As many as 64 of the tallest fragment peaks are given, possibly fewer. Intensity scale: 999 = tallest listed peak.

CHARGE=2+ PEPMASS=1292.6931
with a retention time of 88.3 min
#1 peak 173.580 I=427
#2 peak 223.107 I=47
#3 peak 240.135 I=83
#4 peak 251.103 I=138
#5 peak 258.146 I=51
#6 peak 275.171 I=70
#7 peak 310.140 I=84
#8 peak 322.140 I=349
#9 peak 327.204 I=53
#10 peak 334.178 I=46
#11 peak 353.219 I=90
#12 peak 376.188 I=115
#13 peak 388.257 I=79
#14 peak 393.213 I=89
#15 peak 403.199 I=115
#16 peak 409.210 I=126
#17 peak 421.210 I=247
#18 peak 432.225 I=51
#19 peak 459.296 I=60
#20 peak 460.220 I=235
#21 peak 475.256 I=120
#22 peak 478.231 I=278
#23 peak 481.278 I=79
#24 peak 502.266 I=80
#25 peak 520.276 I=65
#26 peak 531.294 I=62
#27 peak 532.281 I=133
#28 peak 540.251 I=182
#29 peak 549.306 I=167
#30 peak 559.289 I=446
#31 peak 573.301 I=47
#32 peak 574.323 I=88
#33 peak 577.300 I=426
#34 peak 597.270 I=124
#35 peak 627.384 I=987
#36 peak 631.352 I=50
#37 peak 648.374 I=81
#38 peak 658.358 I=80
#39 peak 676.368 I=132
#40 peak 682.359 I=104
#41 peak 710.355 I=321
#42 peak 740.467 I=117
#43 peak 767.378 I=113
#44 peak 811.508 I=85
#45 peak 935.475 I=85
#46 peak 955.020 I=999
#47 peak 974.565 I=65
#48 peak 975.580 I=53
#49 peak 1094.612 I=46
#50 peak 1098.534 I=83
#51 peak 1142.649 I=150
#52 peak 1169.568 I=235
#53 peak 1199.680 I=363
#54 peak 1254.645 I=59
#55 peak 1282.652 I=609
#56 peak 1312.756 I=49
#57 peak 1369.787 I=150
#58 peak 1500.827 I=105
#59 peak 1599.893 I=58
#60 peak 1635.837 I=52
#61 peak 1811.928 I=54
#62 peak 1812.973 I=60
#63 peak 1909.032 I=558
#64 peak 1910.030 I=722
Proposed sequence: SYAVVGVPPDVMGIGPAYAIPAALQK
Match confidence: 99%
Modified residues: none
Calculated mass: 2583.3771 Da
Precursor mass error: -2.1 ppm
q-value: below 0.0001
Order not fixed by the main ion series: S1-Y2, P8-D10, P16-A17, P21-A22, Q25-K26
What each peak is: 955.020 -> y19++, 627.384 -> y6, 1910.030 -> y19 M+1, 1909.032 -> y19, 559.289 -> b6-H2O, 577.300 -> b6, 1199.680 -> y12, 322.140 -> b3, 421.210 -> b4, 540.251 -> internal PPDVM, 549.306 -> a6, 1369.787 -> y14, 1142.649 -> y11, 251.103 -> b2, 676.368 -> b7, 409.210 -> internal VPPD, 597.270 -> internal PPDVMG, 740.467 -> y7, 403.199 -> b4-H2O, 1500.827 -> y15, 353.219 -> internal VGVP, 393.213 -> a4, 811.508 -> y8, 310.140 -> internal PPD, 240.135 -> internal PAA, 648.374 -> y13-NH3++, 502.266 -> b5-H2O, 658.358 -> b7-H2O, 481.278 -> internal PAALQ, 388.257 -> y3, 275.171 -> y2, 974.565 -> y9, 520.276 -> b5, 459.296 -> y4, 1599.893 -> y16, 327.204 -> internal AVVG, 258.146 -> y2-NH3, 1312.756 -> y13, 223.107 -> a2, 334.178 -> internal YAV

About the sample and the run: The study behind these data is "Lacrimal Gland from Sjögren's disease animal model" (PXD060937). The sample was obtained from Mus musculus. enzyme=trypsin. Data were collected with HCD fragmentation on Orbitrap Fusion ETD.